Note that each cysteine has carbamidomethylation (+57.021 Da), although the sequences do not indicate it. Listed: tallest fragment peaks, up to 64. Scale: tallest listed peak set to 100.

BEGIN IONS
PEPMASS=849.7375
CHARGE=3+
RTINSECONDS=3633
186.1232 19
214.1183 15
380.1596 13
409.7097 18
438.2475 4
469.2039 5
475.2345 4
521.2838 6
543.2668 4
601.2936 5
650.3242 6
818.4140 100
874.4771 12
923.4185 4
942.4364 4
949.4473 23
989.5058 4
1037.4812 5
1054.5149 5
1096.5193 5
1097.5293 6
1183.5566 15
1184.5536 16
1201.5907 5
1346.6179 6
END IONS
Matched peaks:
m/z 521.2838: y5
m/z 650.3242: y6 +E
m/z 818.4140: y8 +PA
m/z 409.7097: y8^2
m/z 949.4473: y9 +M
m/z 475.2345: y9^2
m/z 1096.5193: y10 +F
m/z 1183.5566: y11 +S
m/z 1346.6179: y12 +Y
m/z 214.1183: b2 +NV
m/z 1054.5149: b10
m/z 1201.5907: b11 +F
m/z 923.4185: b9-18
m/z 1037.4812: b10-17
m/z 1184.5536: b11-17
m/z 186.1232: a2
m/z 469.2039: internal PNQE
m/z 1097.5293: y10 13C
Match: NVSPNQEATLFYSFMPAEAFAGR (fairly high)
Chemical formula: C115H167N29O35S; Theoretical neutral mass: 2546.1900 Da; Mass error: +0.3 ppm; Explained intensity: 85%; Bonds covered: 9 of 22; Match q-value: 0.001; Protein: Translocon-associated protein subunit alpha (NEZAVI_LOCUS8475, A0A9P0HBJ6); Position in protein: 136-158; Species: Nezara viridula; Precursor neutral mass: 2546.191 Da; Order not fixed by the main ion series: N1-V2, S3-L10, P16-A17, A19-R23

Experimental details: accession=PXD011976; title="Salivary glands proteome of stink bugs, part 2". Sample species: Nezara viridula. Salivary glands from four mature females dissected, crushed and sonicated in extraction buffer; reduced, alkylated, cleaned up with a 2D Clean-Up Kit, digested in solution with trypsin; LC-MS/MS on Q Exactive Plus, positive ion mode. Sample conditions: material: salivary glands; sex and stage: mature female; extract: soluble protein extract, trypsin digest. The digest was prepared with trypsin. Recorded on Q Exactive Plus.